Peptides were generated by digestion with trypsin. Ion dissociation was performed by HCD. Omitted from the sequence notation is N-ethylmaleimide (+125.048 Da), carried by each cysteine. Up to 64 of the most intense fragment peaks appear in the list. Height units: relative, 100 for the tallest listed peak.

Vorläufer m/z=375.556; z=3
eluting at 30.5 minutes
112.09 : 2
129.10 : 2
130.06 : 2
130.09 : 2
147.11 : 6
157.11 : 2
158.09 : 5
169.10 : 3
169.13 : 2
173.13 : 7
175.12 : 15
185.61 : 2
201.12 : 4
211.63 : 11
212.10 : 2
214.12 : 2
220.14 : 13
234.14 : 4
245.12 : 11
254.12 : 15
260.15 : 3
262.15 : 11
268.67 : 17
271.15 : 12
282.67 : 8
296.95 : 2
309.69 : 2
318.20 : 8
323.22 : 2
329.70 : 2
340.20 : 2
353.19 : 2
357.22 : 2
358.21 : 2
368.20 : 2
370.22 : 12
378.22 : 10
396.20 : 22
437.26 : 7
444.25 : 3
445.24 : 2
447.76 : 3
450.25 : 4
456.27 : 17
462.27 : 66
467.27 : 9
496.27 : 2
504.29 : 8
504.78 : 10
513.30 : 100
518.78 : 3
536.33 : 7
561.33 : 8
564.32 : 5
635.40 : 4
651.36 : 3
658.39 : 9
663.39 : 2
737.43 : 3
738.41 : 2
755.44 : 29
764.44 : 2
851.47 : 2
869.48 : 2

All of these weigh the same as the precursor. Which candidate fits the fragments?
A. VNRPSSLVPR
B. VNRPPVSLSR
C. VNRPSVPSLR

VNRPPVSLSR, candidate B. Counting the matched b and y ions gives 12 for A, 17 for B and 12 for C.

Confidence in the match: 0.99
Peaks accounted for: 112.09 -> imm R-NH3, 157.11 -> y1-H2O+, 158.09 -> y1-NH3+, 173.13 -> int. SL-CO, 175.12 -> y1+, 185.61 -> b3++, 201.12 -> int. SL, 214.12 -> b2+, 234.14 -> b4++, 245.12 -> y2-NH3+, 271.15 -> int. NR, 282.67 -> b5++, 329.70 -> y6++, 353.19 -> b3-NH3+, 357.22 -> y3-H2O+, 358.21 -> y3-NH3+, 368.20 -> int. NRP, 370.22 -> b3+, 378.22 -> y7++, 444.25 -> y4-H2O+, 445.24 -> y4-NH3+, 447.76 -> y8-NH3++, 450.25 -> b4-NH3+, 456.27 -> y8++, 462.27 -> y4+, 467.27 -> b4+, 504.29 -> y9-H2O++, 504.78 -> y9-NH3++, 513.30 -> y9++, 536.33 -> a5+, 561.33 -> y5+, 564.32 -> b5+, 635.40 -> a6+, 658.39 -> y6+, 663.39 -> b6+, 737.43 -> y7-H2O+, 738.41 -> y7-NH3+, 755.44 -> y7+